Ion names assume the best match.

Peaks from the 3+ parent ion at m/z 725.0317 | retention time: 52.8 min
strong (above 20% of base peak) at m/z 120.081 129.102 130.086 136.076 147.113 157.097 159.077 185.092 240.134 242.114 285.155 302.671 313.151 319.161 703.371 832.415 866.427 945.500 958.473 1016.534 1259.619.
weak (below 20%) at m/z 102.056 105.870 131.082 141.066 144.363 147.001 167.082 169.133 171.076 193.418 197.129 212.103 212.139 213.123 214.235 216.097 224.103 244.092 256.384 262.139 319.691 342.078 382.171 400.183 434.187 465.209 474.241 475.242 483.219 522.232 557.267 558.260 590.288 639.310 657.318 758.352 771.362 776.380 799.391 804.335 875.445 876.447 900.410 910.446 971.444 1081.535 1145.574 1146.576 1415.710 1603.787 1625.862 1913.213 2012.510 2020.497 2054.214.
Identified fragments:
| m/z | ion |
|---|---|
| 147.113 | y1+ +K |
| 262.139 | y2+ +D |
| 319.161 | y3+ +G |
| 434.187 | y4+ +D |
| 590.288 | y5+ +R |
| 703.371 | y6+ +L |
| 832.415 | y7+ +E |
| 945.500 | y8+ +L |
| 1016.534 | y9+ +A |
| 1145.574 | y10+ +E |
| 1259.619 | y11+ +N |
| 1415.710 | y13+ +GV |
| 1603.787 | y15+ +ST |
| 866.427 | y17++ +GA |
| 958.473 | y19++ +PS |
| 159.077 | b2+ +AS |
| 657.318 | b8+ |
| 129.102 | y1-H2O+ |
| 130.086 | y1-NH3+ |
| 141.066 | b2-H2O+ |
| 240.134 | b3-H2O+ |
| 639.310 | b8-H2O+ |
| 131.082 | a2+ |
| 157.097 | int GV |
| 167.082 | int PS-H2O |
| 169.133 | int VP-CO |
| 185.092 | int PS |
| 197.129 | int VP |
| 216.097 | int SGA |
| 224.103 | int PSG-H2O |
| 242.114 | int PSG |
| 244.092 | int NE |
| 313.151 | int PSGA |
| 400.183 | int GVNE |
| 102.056 | imm. E |
| 1146.576 | y10+ M+1 |
Candidate sequences:
  ASVPSGASTGVNEALELRDGDK, probability 99%
Chemical formula: C89H149N27O36
Theoretical neutral mass: 2172.0659 Da
Intensity explained: 70%
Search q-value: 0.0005
Stretches of unproven order: A1-S2, P4-S5, G6-A7, G10-V11

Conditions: Recorded for this sample: organism: mouse gut metagenome; material: faeces. Protease used: trypsin. The spectra come from Q Exactive HF, and fragmentation was by HCD.